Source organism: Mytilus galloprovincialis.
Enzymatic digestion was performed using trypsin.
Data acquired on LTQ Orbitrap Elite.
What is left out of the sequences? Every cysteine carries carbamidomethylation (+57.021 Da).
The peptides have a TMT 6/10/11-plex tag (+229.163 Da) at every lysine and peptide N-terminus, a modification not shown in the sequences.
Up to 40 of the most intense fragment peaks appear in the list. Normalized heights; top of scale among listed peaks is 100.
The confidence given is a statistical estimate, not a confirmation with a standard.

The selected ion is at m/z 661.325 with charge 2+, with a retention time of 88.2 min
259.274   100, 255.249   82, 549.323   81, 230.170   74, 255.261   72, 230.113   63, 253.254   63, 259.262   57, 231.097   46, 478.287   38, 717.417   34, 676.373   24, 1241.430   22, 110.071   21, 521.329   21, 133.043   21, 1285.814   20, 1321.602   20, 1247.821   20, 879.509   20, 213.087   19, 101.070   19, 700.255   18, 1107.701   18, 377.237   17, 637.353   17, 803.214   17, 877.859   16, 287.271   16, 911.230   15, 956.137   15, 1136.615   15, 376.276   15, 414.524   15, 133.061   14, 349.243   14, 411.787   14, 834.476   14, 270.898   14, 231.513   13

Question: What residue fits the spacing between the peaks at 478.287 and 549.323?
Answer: The match is alanine (A): gap 71.036, residue mass 71.037.

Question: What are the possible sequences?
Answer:
1. FTAPASQCPN - secure

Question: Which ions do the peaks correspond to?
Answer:
- 549.323: b3
- 230.170: tag ion
- 230.113: y2
- 478.287: b2
- 717.417: b5
- 521.329: a3
- 133.043: Imm-C(cam)
- 213.087: y2-NH3
- 101.070: Imm-Q
- 377.237: b1
- 133.061: y1
- 349.243: a1

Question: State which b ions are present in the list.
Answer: b1, b2, b3 and b5.

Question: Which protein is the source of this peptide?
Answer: phosphoenolpyruvate carboxykinase (GTP) (MGAL_10B018446, A0A8B6CG53), residues 429 to 438.